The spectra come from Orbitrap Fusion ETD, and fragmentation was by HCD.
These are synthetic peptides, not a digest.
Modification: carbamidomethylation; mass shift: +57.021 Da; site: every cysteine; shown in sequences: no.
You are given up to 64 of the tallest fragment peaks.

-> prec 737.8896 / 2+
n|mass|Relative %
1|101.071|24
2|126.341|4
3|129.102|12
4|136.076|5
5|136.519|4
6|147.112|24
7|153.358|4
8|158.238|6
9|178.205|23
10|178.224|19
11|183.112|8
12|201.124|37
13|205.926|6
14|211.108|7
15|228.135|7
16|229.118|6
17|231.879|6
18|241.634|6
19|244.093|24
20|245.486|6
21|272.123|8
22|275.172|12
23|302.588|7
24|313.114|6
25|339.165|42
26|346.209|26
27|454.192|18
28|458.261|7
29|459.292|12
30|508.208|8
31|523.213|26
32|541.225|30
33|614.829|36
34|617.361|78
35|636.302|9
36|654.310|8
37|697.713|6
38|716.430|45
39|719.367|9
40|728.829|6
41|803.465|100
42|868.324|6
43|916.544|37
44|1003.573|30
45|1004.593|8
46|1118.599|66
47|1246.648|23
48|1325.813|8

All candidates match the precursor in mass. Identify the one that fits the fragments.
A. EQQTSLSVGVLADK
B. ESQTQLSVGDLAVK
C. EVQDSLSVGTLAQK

Choice C, EVQDSLSVGTLAQK.

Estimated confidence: very high, 99%
Annotation: {"147.112": "y1", "275.172": "y2", "346.209": "y3", "459.292": "y4", "617.361": "y6", "716.430": "y7", "803.465": "y8", "916.544": "y9", "1003.573": "y10", "1118.599": "y11", "1246.648": "y12", "229.118": "b2", "129.102": "y1-H2O", "614.829": "y12-H2O²⁺", "211.108": "b2-H2O", "339.165": "b3-H2O", "454.192": "b4-H2O", "541.225": "b5-H2O", "654.310": "b6-H2O", "201.124": "a2", "228.135": "VQ internal", "244.093": "QD internal", "101.071": "Imm-Q"}